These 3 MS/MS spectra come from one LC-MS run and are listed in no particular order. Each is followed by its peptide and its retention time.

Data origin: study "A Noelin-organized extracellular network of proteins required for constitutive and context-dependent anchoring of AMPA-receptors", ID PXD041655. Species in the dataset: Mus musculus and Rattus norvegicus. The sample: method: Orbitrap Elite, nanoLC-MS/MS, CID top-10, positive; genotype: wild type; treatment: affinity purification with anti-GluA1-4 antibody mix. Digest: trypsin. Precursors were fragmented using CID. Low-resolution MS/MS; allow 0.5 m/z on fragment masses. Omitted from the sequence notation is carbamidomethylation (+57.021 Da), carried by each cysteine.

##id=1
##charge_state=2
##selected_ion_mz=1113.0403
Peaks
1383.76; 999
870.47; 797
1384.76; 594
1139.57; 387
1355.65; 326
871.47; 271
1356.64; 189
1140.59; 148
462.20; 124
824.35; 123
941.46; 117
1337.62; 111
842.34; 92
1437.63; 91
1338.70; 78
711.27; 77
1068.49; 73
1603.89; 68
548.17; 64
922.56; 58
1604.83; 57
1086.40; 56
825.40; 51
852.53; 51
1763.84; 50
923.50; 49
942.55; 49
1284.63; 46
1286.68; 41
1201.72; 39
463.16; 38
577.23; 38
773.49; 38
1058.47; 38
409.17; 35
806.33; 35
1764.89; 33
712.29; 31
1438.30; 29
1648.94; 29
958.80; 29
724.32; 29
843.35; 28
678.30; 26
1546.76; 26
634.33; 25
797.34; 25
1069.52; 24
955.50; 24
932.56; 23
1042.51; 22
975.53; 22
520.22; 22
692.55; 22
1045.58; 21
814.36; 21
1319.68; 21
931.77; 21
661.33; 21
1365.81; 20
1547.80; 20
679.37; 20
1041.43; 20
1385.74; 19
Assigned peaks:
462.20: y4
577.23: y5
773.49: y7
870.47: y8
941.46: y9
1042.51: y10
1139.57: y11
1286.68: y12
1383.76: y13
692.55: y13^2
1546.76: y14
1603.89: y15
842.34: b7
1086.40: b9
1284.63: b11
1355.65: b12
1763.84: b16
852.53: y8-H2O
1365.81: y13-H2O
661.33: b6-H2O
824.35: b7-H2O
1068.49: b9-H2O
1337.62: b12-H2O
814.36: a7
1058.47: a9
463.16: y4 13C
825.40: b7-H2O 13C
843.35: b7 13C
871.47: y8 13C
942.55: y9 13C
1069.52: b9-H2O 13C
1140.59: y11 13C
1338.70: b12-H2O 13C
1356.64: b12 13C
1384.76: y13 13C
1547.80: y14 13C
1604.83: y15 13C
1764.89: b16 13C
Matches:
- YLSEEGYPFPTAPPVDPFAK: very high, 99%
Retention time: 71.5 min

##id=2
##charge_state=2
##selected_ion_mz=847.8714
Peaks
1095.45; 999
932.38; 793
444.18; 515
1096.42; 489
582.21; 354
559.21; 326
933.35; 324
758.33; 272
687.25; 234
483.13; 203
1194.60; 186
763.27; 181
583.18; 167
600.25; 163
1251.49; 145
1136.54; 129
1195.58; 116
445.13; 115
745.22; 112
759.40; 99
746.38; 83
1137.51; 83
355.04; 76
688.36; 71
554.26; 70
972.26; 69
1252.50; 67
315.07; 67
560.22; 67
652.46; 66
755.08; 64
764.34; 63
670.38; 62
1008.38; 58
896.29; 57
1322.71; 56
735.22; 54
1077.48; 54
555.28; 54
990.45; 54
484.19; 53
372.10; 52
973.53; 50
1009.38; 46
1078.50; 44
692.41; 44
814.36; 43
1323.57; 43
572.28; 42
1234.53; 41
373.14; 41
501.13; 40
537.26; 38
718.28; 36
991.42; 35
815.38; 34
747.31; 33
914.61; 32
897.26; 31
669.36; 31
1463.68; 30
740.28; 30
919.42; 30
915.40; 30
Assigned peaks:
444.18: y4
559.21: y5
687.25: y6
758.33: y7
932.38: y9
1095.45: y10
1194.60: y11
1322.71: y12
373.14: b3
501.13: b4
600.25: b5
763.27: b6
1008.38: b9
1136.54: b10
1251.49: b11
1463.68: b13
669.36: y6-H2O
740.28: y7-H2O
1077.48: y10-H2O
355.04: b3-H2O
483.13: b4-H2O
582.21: b5-H2O
745.22: b6-H2O
919.42: b8-H2O
990.45: b9-H2O
1234.53: b11-NH3
572.28: a5
735.22: a6
445.13: y4 13C
560.22: y5 13C
688.36: y6 13C
759.40: y7 13C
764.34: b6 13C
933.35: y9 13C
1009.38: b9 13C
1096.42: y10 13C
1137.51: b10 13C
1195.58: y11 13C
1252.50: b11 13C
1323.57: y12 13C
Matches:
- EGWQVYSSAQDPDGR: very high, 99%
Retention time: 44.0 min

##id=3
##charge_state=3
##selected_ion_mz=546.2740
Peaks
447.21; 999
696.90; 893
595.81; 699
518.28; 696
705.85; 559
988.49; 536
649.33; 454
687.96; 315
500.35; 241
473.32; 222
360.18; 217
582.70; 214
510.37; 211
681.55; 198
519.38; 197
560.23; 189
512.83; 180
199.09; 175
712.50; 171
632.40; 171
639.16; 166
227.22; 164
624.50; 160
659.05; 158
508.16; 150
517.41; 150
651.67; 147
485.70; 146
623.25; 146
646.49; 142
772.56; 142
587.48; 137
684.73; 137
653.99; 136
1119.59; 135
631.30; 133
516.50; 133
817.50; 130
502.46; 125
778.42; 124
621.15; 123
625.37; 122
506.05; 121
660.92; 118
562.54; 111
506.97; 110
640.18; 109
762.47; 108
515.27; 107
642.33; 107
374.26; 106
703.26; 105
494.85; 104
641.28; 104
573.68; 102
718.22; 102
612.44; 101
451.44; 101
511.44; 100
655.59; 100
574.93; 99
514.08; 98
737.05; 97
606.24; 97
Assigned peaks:
360.18: y3
447.21: y4
518.28: y5
649.33: y6
778.42: y7
582.70: y11^2
632.40: y12^2
705.85: y13^2
762.47: y14^2
227.22: b2
374.26: b3
473.32: b4
772.56: b7
988.49: b9
494.85: b9^2
1119.59: b10
560.23: b10^2
595.81: b11^2
703.26: b13^2
631.30: y6-H2O
696.90: y13-H2O^2
199.09: a2
519.38: y5 13C
Matches:
- ILFVNQGSEMASQGR: very high, 99%
Retention time: 49.8 min